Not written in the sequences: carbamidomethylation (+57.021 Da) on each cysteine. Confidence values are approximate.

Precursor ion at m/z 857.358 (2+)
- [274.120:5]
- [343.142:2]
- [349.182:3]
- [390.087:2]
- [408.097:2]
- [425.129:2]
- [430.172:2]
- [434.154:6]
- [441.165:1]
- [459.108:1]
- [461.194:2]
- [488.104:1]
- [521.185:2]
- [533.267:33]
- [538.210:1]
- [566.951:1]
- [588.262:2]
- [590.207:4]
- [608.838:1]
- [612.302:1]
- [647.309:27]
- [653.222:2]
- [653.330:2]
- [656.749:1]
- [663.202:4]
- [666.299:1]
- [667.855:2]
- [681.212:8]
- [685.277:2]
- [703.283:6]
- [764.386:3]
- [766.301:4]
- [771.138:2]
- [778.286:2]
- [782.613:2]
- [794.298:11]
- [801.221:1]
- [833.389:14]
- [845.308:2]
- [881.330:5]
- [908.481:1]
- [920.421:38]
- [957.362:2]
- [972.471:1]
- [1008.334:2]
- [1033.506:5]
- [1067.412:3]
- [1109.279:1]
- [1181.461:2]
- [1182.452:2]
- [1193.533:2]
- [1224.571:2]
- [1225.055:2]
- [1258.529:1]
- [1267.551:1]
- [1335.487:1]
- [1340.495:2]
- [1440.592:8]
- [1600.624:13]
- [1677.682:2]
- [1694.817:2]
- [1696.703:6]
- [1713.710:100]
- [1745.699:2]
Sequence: LCCSCISWNPSSSR - confident
Modified residues: only the fixed ones; Backbone bonds with an ion: 10 of 13; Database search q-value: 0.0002; Protein match: Nucleoporin SEH1 (Seh1l, Q8R2U0); Species: Mus musculus; Residues whose order the peaks leave open: P10-S11, S12-R14
Ions assigned: y3 at 349.182, y5 at 533.267, y6 at 647.309, y7 at 833.389, y8 at 920.421, y9 at 1033.506, y10 at 1193.533, y12 at 1440.592, y13 at 1600.624, b2 at 274.120, b3 at 434.154, b4 at 521.185, b5 at 681.212, b6 at 794.298, b7 at 881.330, b8 at 1067.412, b9 at 1181.461, y10-H2O²⁺ at 588.262, b5-H2O at 663.202, a5 at 653.222, a6 at 766.301, p at 1713.710, CCS-H2O internal at 390.087, CCS internal at 408.097

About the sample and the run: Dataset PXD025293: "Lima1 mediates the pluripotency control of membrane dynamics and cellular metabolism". Sample source (organism): Mus musculus. The study examines the role of Lima1 in mouse embryos and pluripotent stem cells, including its control by the naive pluripotency circuit and its function in membrane blebbing and mitochondrial energetics. This proteomics dataset identifies potential Lima1 interactors by proximity-dependent biotinylation followed by enrichment of biotinylated peptides. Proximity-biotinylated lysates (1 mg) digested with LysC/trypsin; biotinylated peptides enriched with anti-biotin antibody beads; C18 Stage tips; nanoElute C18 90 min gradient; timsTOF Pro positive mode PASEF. Sample conditions: treatment: proximity-dependent biotinylation of Lima1 interactors; extract: anti-biotin antibody enrichment of biotinylated peptides. Peptides were produced with trypsin as the protease. Spectrometer: timsTOF Pro. Processing: isotope clusters collapsed and converted to charge 1; other peaks left as measured.